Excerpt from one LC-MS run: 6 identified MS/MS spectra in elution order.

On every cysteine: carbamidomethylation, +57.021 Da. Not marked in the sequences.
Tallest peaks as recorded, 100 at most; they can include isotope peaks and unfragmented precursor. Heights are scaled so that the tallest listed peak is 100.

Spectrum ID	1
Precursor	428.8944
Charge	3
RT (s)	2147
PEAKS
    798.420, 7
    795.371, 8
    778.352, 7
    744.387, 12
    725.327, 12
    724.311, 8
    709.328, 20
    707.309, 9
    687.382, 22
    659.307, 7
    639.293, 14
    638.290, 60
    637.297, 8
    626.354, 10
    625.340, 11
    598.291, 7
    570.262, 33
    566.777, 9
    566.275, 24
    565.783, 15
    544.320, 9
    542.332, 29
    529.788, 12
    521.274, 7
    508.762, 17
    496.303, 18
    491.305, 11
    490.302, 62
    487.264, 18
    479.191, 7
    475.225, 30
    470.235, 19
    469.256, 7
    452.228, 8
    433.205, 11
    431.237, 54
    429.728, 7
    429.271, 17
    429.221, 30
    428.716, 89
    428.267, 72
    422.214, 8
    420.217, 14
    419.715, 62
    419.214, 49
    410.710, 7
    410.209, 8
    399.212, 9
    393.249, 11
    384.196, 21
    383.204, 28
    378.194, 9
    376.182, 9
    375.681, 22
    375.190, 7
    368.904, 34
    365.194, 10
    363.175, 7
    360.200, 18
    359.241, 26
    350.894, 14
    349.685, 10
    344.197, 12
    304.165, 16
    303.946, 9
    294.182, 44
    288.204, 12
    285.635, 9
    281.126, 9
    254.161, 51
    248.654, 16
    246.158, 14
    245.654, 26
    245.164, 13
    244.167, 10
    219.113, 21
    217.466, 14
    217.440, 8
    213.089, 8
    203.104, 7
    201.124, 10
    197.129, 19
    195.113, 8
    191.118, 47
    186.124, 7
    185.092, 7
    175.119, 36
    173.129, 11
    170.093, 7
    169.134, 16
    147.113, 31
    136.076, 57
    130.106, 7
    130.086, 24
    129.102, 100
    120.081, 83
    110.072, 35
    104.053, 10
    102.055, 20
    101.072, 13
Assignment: RPESQGS(-18.01)APVFK
Chance of being right: 0.85
Other possibilities: anything else, 0.15
Peak identities: 129.10 y_1-H2O, 120.08 Imm-F, 490.30 y_4, 638.29 b_6-NH3, 254.16 b_2, 294.18 y_2, 147.11 y_1, 383.20 b_3, 245.65 y_4^2, 130.09 y_1-NH3, 687.38 y_7, 102.06 Imm-E, 197.13 y_3^2, 470.24 b_4, 639.29 b_6-NH3+i, 246.16 y_4^2+i, 101.07 Imm-Q, 344.20 y_7^2, 393.25 y_3, 491.31 y_4+i, 365.19 b_3-H2O, 707.31 b_7-NH3, 452.23 b_4-H2O, 795.37 b_8, 798.42 y_8-NH3, 598.29 b_5, 130.11 y_1-H2O+i, 778.35 b_8-NH3

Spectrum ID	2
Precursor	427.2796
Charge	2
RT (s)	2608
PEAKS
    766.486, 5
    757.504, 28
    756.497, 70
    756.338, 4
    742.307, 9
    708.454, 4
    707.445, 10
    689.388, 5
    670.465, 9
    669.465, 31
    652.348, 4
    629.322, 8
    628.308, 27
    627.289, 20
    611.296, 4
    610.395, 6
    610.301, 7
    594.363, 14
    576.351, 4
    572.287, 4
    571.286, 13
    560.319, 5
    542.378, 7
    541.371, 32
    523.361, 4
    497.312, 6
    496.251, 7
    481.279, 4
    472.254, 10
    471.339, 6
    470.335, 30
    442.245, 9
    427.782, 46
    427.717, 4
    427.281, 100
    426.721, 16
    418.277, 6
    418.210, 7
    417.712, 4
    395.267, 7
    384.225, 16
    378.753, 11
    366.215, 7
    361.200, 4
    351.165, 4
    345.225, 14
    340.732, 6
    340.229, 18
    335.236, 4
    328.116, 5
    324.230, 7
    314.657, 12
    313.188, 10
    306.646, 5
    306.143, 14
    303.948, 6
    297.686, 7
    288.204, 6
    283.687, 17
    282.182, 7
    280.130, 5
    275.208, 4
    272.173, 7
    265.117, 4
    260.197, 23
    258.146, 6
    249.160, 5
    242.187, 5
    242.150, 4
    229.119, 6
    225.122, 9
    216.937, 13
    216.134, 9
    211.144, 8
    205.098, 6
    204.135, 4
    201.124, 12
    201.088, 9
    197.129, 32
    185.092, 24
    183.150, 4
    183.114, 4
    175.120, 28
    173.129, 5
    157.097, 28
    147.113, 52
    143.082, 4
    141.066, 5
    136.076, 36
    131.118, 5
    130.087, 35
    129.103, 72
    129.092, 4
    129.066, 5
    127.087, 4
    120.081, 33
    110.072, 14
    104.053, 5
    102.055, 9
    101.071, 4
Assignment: PSKAPILK
Chance of being right: 0.99
Peak identities: 427.28 precursor^2, 129.10 y_1-H2O, 756.50 y_7, 147.11 y_1, 427.78 precursor^2+i, 130.09 y_1-NH3, 541.37 y_5, 669.47 y_6, 470.34 y_4, 757.50 y_7+i, 157.10 a_2, 185.09 b_2, 260.20 y_2, 384.23 b_4, 345.23 b_7-H2O^2, 594.36 b_6, 378.75 y_7^2, 313.19 b_3, 707.45 b_7, 670.47 y_6+i, 324.23 internal PIL, 366.22 b_4-H2O, 282.18 internal API, 297.69 b_6^2, 395.27 internal APIL, 542.38 y_5+i, 418.28 precursor-H2O^2, 471.34 y_4+i, 242.19 y_2-H2O, 481.28 b_5, 335.24 y_6^2, 708.45 b_7+i, 576.35 b_6-H2O

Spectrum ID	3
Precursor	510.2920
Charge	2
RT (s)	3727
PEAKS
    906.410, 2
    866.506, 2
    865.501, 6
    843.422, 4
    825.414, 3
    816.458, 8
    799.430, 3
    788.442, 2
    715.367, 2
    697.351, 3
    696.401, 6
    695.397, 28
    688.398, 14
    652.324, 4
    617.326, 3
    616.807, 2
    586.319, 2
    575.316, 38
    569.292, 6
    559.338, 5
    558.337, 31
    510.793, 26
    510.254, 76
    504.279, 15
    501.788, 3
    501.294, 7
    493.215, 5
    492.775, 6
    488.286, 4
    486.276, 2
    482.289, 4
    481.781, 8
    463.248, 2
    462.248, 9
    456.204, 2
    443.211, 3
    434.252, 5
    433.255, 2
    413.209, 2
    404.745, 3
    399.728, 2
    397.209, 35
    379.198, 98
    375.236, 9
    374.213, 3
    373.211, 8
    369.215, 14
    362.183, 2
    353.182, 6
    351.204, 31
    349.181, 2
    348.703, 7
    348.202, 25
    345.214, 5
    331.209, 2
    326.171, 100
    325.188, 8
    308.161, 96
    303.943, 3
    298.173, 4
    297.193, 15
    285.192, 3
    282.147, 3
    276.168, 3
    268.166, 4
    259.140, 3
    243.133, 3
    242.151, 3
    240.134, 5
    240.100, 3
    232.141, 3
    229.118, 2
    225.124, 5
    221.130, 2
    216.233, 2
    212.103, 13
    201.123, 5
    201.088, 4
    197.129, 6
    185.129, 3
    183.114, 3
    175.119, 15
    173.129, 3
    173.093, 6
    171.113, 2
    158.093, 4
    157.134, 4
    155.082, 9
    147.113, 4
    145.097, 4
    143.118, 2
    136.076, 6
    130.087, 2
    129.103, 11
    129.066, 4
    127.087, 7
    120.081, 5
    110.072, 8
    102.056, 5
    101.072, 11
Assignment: GPGLHGGIVGR
Chance of being right: 0.99
Peak identities: 558.34 y_6, 695.40 y_7, 348.20 y_7^2, 297.19 a_4, 175.12 y_1, 212.10 b_3, 462.25 b_5, 155.08 b_2, 110.07 Imm-H, 325.19 b_4, 481.78 y_10^2, 127.09 a_2, 348.70 y_7^2+i, 865.50 y_9, 696.40 y_7+i, 559.34 y_6+i, 434.25 a_5, 158.09 y_1-NH3, 268.17 internal PGL, 404.75 y_8^2, 232.14 y_2, 866.51 y_9+i, 433.26 y_9^2, 463.25 b_5+i, 788.44 b_9, 331.21 y_3

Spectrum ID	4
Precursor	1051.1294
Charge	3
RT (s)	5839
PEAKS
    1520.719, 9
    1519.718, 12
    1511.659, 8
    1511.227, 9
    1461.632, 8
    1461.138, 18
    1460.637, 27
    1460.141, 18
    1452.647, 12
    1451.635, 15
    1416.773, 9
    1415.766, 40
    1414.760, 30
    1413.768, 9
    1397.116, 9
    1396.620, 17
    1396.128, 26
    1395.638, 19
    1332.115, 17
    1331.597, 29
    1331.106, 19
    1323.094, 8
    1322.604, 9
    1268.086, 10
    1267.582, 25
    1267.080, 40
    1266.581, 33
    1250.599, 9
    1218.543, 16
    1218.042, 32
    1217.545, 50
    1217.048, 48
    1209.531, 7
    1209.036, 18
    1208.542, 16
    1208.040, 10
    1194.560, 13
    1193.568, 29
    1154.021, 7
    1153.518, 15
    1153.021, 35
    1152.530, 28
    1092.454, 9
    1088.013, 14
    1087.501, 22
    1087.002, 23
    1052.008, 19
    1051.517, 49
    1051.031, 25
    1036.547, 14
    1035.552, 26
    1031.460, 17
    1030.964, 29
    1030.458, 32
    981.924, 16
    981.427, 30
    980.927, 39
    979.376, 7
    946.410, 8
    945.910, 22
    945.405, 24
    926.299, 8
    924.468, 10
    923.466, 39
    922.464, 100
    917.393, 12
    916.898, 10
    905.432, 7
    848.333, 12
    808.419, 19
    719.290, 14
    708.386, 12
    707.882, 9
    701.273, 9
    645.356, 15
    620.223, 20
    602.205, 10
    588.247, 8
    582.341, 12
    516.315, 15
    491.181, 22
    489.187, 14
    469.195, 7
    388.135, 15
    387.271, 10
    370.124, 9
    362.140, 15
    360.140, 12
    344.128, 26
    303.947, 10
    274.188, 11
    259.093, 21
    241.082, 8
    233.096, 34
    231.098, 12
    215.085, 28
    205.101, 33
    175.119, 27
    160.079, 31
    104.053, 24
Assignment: MTEEEVEMLVAGH(+15.99)E(-18.01)DSNGCINYEELVR
Chance of being right: 0.90
Peak identities: 922.46 y_7, 1217.55 y_21^2+i, 1217.05 y_21^2, 1267.08 y_22^2+i, 980.93 y_17^2, 923.47 y_7+i, 1153.02 y_20^2+i, 233.10 b_2, 205.10 a_2, 1266.58 y_22^2, 1218.04 y_21^2+2i, 1030.46 y_18^2, 981.43 y_17^2+i, 1331.60 y_23^2+i, 1030.96 y_18^2+i, 215.09 b_2-H2O, 1152.53 y_20^2, 175.12 y_1, 1460.64 y_25^2+i, 1396.13 y_24^2+i, 1035.55 y_8, 344.13 b_3-H2O, 1267.58 y_22^2+2i, 104.05 Imm-M, 945.41 y_16^2, 1087.00 y_19^2, 945.91 y_16^2+i, 1087.50 y_19^2+i, 491.18 b_4, 259.09 internal EE, 620.22 b_5, 808.42 y_6, 1331.11 y_23^2, 1395.64 y_24^2, 1461.14 y_25^2+2i, 1209.04 y_21-H2O^2+2i, 1460.14 y_25^2, 1031.46 y_18^2+2i, 1396.62 y_24^2+2i, 1218.54 y_21^2+3i, 1208.54 y_21-H2O^2+i, 981.92 y_17^2+2i, 1153.52 y_20^2+2i, 388.14 internal EEE, 645.36 y_5, 516.32 y_4, 1451.64 y_25-NH3^2, 362.14 b_3, 489.19 internal TEEE, 1036.55 y_8+i, 719.29 b_6, 917.39 y_15^2+i, 231.10 internal TE, 360.14 internal TEE, 848.33 b_7, 274.19 y_2, 924.47 y_7+2i, 1268.09 y_22^2+3i, 1208.04 y_21-H2O^2, 387.27 y_3, 916.90 y_15^2, 1397.12 y_24^2+3i, 370.12 internal EEE-H2O, 701.27 b_6-H2O, 1092.45 b_9, 1322.60 y_23-NH3^2, 946.41 y_16^2+2i, 1323.09 y_23-NH3^2+i, 1461.63 y_25^2+3i, 241.08 internal EE-H2O, 1209.53 y_21-H2O^2+3i, 979.38 b_8, 1154.02 y_20^2+3i, 905.43 y_7-NH3

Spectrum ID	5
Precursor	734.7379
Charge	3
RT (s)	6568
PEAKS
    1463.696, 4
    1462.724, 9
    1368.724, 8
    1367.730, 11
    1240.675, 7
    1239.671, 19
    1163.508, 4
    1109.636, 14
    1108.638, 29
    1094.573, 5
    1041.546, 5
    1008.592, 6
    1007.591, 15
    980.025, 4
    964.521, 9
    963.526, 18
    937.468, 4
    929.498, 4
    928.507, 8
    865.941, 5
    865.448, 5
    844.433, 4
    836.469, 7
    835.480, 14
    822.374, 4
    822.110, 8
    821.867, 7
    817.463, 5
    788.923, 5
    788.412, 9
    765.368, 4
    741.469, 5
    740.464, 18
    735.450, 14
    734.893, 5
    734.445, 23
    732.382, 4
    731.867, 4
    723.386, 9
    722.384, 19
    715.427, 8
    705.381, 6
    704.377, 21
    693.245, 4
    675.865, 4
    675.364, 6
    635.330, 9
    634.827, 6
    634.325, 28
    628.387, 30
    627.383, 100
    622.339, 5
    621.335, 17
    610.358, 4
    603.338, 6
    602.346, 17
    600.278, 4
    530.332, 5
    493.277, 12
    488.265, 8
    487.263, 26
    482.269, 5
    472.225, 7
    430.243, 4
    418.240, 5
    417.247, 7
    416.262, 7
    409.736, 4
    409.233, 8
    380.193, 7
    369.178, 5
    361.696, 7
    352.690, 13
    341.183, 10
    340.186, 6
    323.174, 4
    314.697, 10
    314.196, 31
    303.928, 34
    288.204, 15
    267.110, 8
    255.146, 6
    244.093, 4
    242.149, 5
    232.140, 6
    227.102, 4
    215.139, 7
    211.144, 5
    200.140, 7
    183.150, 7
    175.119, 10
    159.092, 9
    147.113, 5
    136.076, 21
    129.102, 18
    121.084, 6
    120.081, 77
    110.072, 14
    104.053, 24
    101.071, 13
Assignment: HEIIQTLQMTD(-18.01)GLIPLEIR
Chance of being right: 0.85
Other possibilities: anything else, 0.15
Peak identities: 627.38 y_5, 314.20 y_5^2, 628.39 y_5+i, 1108.64 y_10, 104.05 Imm-M, 704.38 b_6-H2O, 1239.67 y_11, 722.38 b_6, 963.53 b_8, 740.46 y_6, 621.34 b_5, 1007.59 y_9, 288.20 y_2, 1109.64 y_10+i, 110.07 Imm-H, 352.69 b_6-H2O^2, 101.07 Imm-Q, 493.28 b_4, 1367.73 y_12, 314.70 y_5^2+i, 175.12 y_1, 723.39 b_6+i, 1462.72 b_13, 788.41 b_14^2, 267.11 b_2, 409.23 b_7-H2O^2, 1368.72 y_12+i, 183.15 internal IP-CO, 417.25 y_3, 380.19 b_3, 1240.68 y_11+i, 361.70 b_6^2, 215.14 internal TL, 675.36 y_12-H2O^2, 1008.59 y_9+i, 705.38 b_6-H2O+i, 340.19 internal PLE, 741.47 y_6+i, 211.14 internal IP, 817.46 b_7-H2O, 369.18 internal TD(-18.01)GL, 1094.57 b_9, 530.33 y_4, 482.27 b_8^2, 242.15 internal IQ, 622.34 b_5+i, 418.24 b_7^2, 675.87 y_12-H2O^2+i, 610.36 y_5-NH3, 409.74 b_7-H2O^2+i, 731.87 b_13^2

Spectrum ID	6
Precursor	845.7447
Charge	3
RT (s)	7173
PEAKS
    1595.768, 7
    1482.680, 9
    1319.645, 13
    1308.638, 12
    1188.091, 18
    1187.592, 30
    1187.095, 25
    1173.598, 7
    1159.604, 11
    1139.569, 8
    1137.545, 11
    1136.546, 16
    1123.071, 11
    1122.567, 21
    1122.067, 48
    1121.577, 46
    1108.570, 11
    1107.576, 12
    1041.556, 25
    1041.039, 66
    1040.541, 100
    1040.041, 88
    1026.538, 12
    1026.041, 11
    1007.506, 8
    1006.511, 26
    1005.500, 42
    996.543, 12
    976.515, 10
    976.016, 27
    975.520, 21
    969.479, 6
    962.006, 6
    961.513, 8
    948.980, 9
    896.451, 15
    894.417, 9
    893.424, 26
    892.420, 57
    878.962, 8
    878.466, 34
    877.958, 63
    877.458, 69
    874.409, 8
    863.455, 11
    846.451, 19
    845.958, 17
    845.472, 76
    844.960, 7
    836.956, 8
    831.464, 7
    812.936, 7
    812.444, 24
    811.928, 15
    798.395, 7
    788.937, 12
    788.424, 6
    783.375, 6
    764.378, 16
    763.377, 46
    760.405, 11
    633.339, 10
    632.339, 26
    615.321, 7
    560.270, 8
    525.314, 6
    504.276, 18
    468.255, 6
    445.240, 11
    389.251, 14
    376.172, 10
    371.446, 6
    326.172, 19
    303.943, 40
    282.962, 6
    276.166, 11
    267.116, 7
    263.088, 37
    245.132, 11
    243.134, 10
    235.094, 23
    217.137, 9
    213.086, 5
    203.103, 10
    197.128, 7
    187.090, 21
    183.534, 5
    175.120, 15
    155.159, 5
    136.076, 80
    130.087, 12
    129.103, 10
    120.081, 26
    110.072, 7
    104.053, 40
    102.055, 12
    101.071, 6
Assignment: MMLFDTSILYCYEASLAHQIK via the M+1 peak
Chance of being right: 0.90
Peak identities: 136.08 Imm-Y, 104.05 Imm-M, 263.09 b_2, 120.08 Imm-F, 235.09 a_2, 1136.55 y_19^2, 1319.65 y_11, 102.06 Imm-E, 130.09 y_1-NH3, 996.54 y_9, 1159.60 y_10, 376.17 b_3, 129.10 y_1-H2O, 948.98 y_16^2, 1482.68 y_12, 798.40 y_13^2, 110.07 Imm-H, 1595.77 y_13, 525.31 y_4, 101.07 Imm-Q

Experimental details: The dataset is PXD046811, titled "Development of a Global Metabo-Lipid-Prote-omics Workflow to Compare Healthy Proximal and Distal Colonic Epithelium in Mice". Source species: Mus musculus. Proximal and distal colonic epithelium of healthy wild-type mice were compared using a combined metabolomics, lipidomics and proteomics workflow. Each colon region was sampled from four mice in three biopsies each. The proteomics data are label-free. Experimental condition: genotype: wild type; health: healthy. Digest: trypsin. Recorded with HCD fragmentation (instrument: Q Exactive HF-X).